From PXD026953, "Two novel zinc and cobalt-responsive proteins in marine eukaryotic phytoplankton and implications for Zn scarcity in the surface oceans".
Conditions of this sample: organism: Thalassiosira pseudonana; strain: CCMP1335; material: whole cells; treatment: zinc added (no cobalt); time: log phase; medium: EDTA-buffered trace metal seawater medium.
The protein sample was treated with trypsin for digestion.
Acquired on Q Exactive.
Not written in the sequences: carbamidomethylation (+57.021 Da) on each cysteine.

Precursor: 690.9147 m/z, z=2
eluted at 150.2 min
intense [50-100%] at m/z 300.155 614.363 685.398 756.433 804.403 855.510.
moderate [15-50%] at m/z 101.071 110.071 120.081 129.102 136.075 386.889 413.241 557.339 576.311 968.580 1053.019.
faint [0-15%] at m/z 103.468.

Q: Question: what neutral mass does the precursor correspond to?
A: The m/z less the proton mass (1.00728), all multiplied by 2, is 1379.815 Da.

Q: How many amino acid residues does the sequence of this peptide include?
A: Length: 14 residues.

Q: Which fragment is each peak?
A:
300.155 → b3
413.241 → b4
557.339 → y5
614.363 → y6
685.398 → y7
756.433 → y8
855.510 → y9
968.580 → y10

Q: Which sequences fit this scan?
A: EGLLLVAAGPSVVR, 0.99

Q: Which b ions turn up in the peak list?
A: b3 and b4.

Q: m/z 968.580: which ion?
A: m/z 968.580 corresponds to y10, i.e. the last 10 residues (LVAAGPSVVR), charge 1+.